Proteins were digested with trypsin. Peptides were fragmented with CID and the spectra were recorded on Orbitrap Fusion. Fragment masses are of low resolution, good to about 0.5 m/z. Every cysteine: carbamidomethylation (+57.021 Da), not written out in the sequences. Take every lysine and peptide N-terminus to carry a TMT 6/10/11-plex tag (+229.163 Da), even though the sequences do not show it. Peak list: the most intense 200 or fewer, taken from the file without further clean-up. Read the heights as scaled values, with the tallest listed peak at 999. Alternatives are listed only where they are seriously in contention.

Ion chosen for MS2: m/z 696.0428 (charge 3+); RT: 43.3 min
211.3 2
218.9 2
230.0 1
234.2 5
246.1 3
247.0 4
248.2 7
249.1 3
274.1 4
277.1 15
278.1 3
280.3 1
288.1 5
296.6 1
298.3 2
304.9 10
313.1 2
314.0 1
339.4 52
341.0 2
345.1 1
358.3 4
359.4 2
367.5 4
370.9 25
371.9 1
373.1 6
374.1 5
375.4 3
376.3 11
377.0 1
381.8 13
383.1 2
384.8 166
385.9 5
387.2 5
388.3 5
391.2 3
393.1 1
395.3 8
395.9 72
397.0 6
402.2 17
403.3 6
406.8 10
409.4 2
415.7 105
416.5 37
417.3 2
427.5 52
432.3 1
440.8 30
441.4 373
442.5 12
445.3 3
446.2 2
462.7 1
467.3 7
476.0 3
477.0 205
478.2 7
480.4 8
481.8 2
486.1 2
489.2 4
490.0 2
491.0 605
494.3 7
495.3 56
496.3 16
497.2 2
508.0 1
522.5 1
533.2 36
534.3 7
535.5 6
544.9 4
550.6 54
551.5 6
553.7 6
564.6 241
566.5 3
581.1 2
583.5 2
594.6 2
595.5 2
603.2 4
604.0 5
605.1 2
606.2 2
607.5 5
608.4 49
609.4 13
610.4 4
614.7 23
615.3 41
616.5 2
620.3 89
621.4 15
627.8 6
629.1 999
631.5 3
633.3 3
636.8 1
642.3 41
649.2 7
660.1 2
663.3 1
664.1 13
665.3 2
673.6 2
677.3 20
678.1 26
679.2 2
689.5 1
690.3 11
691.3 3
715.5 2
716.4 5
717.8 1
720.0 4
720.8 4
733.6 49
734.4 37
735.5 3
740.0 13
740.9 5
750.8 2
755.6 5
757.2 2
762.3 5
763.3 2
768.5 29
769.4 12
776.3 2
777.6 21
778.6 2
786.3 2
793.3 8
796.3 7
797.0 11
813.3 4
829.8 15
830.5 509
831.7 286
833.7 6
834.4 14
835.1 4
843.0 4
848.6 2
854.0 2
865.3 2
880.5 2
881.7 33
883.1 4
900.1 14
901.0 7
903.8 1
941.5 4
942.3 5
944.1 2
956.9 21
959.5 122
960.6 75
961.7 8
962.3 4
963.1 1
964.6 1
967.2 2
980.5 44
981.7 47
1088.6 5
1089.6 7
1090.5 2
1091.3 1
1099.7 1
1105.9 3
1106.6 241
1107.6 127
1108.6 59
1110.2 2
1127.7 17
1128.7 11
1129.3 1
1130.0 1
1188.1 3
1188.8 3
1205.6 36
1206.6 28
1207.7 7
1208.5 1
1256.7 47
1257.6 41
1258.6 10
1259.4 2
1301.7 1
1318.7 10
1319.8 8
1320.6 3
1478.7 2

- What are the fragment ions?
  533.2 y(4)+, 620.3 y(5)+, 733.6 y(6)+, 830.5 y(7)+, 415.7 y(7)++, 959.5 y(8)+, 1106.6 y(9)+, 1205.6 y(10)+, 495.3 b(2)+, 608.4 b(3)+, 768.5 b(4)+, 384.8 b(4)++, 441.4 b(5)++, 980.5 b(6)+, 491.0 b(6)++, 564.6 b(7)++, 1256.7 b(8)+, 629.1 b(8)++, 677.3 b(9)++, 777.6 b(11)++, 496.3 b(2)+ isotope, 534.3 y(4)+ isotope, 609.4 b(3)+ isotope, 621.4 y(5)+ isotope, 769.4 b(4)+ isotope, 960.6 y(8)+ isotope, 1107.6 y(9)+ isotope, 1206.6 y(10)+ isotope, 1257.6 b(8)+ isotope

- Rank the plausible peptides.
  #1 QHLCLVFEPLSMNLR - secure